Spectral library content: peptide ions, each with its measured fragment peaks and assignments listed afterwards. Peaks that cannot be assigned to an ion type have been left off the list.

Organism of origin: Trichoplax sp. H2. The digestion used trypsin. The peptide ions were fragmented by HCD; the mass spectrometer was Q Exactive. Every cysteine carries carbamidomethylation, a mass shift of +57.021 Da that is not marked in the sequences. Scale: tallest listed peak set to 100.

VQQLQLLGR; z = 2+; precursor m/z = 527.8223
84.04   14% imm. Q-NH3
86.10   100% imm. L/I
101.07   17% imm. Q
175.12   16% y1+
200.14   7% a2+
211.11   17% b2-NH3+
228.13   29% b2+
232.14   18% y2+
242.15   7% int. QL
345.22   8% y3+
356.19   7% b3+
458.31   11% y4+
569.34   4% y5-NH3+
586.37   14% y5+
699.45   18% y6+
810.49   5% y7-NH3+
827.51   31% y7+
Assignment confidence: 99%

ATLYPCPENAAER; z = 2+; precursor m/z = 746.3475
136.08   14% imm. Y
175.12   11% y1+
268.17   77% b3-H2O+
286.18   14% b3+
357.19   10% y3-H2O+
358.18   46% y3-NH3+
375.20   17% y3+
429.21   26% y4-NH3+
446.24   19% y4+
522.23   32% y9++
603.76   11% y10++
786.37   33% y7+
1043.45   100% y9+
Assignment confidence: 99%

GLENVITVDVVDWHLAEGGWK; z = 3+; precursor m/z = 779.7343
171.11   88% b2+
173.13   52% int. TV-CO
186.12   41% int. NV-CO
187.11   23% int. VD-CO
187.14   31% int. IT-CO
197.13   26% int. IT-H2O
201.12   34% int. TV
214.12   47% int. NV
215.10   31% int. VD
215.14   46% int. IT
226.08   49% int. EN-H2O
243.13   16% int. LE
244.09   66% int. EN
300.15   30% b3+
314.17   27% int. VDV
316.15   71% int. TVD
325.15   30% int. ENV-H2O
327.20   16% int. NVI
333.19   15% y2+
343.16   29% int. ENV
397.17   20% b4-NH3+
414.20   23% b4+
415.22   40% int. TVDV
447.23   52% y4+
485.27   28% a5+
496.23   66% b5-NH3+
513.26   71% b5+
558.26   41% y5-H2O+
576.27   33% y5+
599.78   16% y10++
647.31   59% y6+
649.32   21% y11++
698.85   34% y12++
756.36   56% y13++
760.39   58% y7+
805.90   40% y14++
856.42   79% y15++
897.45   68% y8+
912.96   70% y16++
1065.53   19% y9-H2O+
1083.53   70% y9+
1198.56   100% y10+
1297.63   85% y11+
1396.69   19% y12+
1511.72   56% y13+
1610.79   23% y14+
1711.84   18% y15+
Assignment confidence: 99%

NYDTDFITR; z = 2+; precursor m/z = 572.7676
86.10   100% imm. L/I
87.06   12% a1+
88.04   31% imm. D
112.09   2% imm. R-NH3
120.08   11% imm. F
136.08   34% imm. Y
175.12   18% y1+
250.12   26% a2+
261.09   4% b2-NH3+
276.16   5% y2+
278.11   3% b2+
536.32   8% y4+
651.34   5% y5+
752.39   7% y6+
867.41   14% y7+
Assignment confidence: 99%